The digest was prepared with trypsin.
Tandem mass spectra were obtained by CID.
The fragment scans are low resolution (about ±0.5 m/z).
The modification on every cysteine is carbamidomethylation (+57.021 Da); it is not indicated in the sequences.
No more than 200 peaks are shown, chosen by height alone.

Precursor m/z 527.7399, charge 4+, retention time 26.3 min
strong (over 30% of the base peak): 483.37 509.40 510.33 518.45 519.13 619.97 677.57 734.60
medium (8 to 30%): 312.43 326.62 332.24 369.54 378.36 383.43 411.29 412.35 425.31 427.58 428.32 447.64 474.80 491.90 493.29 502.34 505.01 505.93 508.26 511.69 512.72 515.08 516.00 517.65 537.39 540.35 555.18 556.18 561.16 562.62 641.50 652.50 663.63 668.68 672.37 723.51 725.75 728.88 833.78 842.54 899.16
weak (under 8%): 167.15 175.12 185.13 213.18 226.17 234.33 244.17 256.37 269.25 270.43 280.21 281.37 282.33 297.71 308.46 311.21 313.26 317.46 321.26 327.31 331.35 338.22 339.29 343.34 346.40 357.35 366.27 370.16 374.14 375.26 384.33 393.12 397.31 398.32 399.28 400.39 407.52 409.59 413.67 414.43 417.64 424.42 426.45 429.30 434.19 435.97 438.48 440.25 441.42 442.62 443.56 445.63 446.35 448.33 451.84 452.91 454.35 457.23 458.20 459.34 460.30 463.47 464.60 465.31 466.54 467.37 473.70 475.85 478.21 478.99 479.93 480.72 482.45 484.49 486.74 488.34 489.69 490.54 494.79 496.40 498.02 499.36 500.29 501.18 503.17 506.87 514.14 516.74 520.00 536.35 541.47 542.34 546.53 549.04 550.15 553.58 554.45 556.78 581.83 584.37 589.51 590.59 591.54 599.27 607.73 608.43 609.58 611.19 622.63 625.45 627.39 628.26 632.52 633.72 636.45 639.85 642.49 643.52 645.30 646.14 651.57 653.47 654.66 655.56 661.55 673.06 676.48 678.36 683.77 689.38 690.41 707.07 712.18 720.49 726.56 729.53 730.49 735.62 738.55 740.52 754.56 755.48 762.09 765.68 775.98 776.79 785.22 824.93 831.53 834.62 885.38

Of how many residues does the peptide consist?
Peptide length = 18 residues.

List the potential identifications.
ARAESHLENDDDNTDIHR
Estimated probability: 99%

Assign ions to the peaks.
312.43,y2
378.36,y6++
383.43,b7++
411.29,b4-NH3
425.31,y3
426.45,y3 13C
428.32,b4
429.30,b4 13C
493.29,y8++
505.01,b9++
540.35,y4
541.47,y4 13C
561.16,y14+++
562.62,b10++
619.97,b11++
641.50,y5
642.49,y5 13C
652.50,b6
653.47,b6 13C
672.37,y11++
677.57,b12++
728.88,y12++
734.60,b13++
842.54,b15++
899.16,b16++

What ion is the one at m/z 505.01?
For m/z 505.01, the assignment is b9++: the first 9 residues (ARAESHLEN), charge 2+.

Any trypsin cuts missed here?
1 (after R2).